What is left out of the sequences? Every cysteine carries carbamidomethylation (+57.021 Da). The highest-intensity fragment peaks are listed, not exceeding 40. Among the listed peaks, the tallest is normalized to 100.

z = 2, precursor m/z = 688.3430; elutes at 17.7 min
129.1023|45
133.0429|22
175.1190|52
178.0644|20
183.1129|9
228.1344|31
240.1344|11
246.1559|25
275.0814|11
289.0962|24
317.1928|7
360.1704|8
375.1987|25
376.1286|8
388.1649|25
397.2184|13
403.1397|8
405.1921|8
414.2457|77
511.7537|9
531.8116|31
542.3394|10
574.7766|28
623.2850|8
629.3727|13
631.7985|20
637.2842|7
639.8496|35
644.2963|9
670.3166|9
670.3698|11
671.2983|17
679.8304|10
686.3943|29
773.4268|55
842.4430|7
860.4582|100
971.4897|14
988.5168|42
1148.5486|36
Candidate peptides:
  LNCQSSGSKPAAR (confidence 99%)
Matched intensity: 75%
Marked peaks:
175.12 → y1
246.16 → y2
317.19 → y3
414.25 → y4
542.34 → y5
629.37 → y6
686.39 → y7
773.43 → y8
860.46 → y9
988.52 → y10
1148.55 → y11
574.78 → y11 2+
631.80 → y12 2+
228.13 → b2
388.16 → b3
397.22 → y4-NH3
842.44 → y9-H2O
971.49 → y10-NH3
623.29 → y12-NH3 2+
360.17 → a3
679.83 → prec-NH3 2+
240.13 → internal PAA
275.08 → internal NC
289.10 → internal CQ
376.13 → internal CQS
403.14 → internal NCQ
133.04 → imm. C(cam)

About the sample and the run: Taxonomy: Homo sapiens. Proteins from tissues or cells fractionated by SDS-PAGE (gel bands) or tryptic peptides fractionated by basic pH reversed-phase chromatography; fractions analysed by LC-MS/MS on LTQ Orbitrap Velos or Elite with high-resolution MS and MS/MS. Sample details: clinical group: histologically normal; time: adult; material: frontal cortex; extract: basic reversed-phase peptide fractionation; method: basic reversed-phase fractionation, LTQ Orbitrap Elite; fraction: 03. Precursors were fragmented using HCD.